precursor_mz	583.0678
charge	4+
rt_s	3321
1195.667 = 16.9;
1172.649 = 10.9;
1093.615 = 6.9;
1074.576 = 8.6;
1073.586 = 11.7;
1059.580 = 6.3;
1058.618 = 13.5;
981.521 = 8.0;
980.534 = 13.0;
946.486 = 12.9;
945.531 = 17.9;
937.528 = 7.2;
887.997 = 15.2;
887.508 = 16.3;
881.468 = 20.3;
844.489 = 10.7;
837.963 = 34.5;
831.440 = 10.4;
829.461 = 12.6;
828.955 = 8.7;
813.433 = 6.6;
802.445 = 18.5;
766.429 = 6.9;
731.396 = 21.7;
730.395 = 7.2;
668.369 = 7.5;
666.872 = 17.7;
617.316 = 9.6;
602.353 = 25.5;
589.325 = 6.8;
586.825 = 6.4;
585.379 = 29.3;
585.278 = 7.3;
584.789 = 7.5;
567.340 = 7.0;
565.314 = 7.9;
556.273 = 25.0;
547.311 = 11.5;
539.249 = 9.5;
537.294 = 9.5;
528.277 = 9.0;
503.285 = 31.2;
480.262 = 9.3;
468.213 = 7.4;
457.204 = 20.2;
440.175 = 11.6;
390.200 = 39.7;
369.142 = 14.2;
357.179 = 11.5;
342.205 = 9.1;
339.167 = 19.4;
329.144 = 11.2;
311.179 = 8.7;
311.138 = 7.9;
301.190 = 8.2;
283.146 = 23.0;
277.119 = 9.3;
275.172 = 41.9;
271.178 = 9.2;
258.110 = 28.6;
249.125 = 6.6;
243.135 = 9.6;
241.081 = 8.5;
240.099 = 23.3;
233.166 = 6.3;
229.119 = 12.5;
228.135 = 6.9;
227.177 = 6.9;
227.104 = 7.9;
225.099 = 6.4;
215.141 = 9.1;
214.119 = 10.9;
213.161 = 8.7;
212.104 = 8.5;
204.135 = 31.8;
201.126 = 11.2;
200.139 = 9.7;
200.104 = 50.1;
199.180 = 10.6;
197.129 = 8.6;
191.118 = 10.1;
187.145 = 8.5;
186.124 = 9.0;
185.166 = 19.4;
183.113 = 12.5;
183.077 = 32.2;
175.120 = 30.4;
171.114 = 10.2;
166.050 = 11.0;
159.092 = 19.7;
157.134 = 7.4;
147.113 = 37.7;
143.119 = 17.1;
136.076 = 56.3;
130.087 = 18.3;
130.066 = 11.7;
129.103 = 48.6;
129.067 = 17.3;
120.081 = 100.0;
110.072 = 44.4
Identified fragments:
147.113: y1 +K
204.135: y2 +G
275.172: y3 +A
390.200: y4 +D
503.285: y5 +I
602.353: y6 +V
731.396: y7 +E
844.489: y8 +L
945.531: y9 +T
1058.618: y10 +L
1195.667: y11 +H
666.872: y12(2+) +H
802.445: y15(2+) +GTL
837.963: y16(2+) +A
887.508: y17(2+) +V
565.314: y21(4+)
200.104: b2 +AQ
329.144: b3 +E
457.204: b4 +Q
556.273: b5 +V
129.103: y1-18
130.087: y1-17
186.124: y2-18
828.955: y16-18(2+)
829.461: y16-17(2+)
183.077: b2-17
311.138: b3-18
440.175: b4-17
539.249: b5-17
528.277: a5
228.135: VAG internal
339.167: EQV-18 internal
342.205: LEV internal
357.179: EQV internal
110.072: imm H
Likeliest peptide: AQEQVVAGTLHHLTLEVIDAGK
Est. probability: 99%
Not ruled out: n/a
Mods: none
Theoretical neutral mass: 2328.2438 Da
Error: -0.7 ppm
Matched intensity: 46%
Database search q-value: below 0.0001
Neutral mass: 2328.242 Da
Order not fixed by the main ion series: G8-L10

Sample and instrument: The digestion used trypsin. Fragmentation technique: HCD.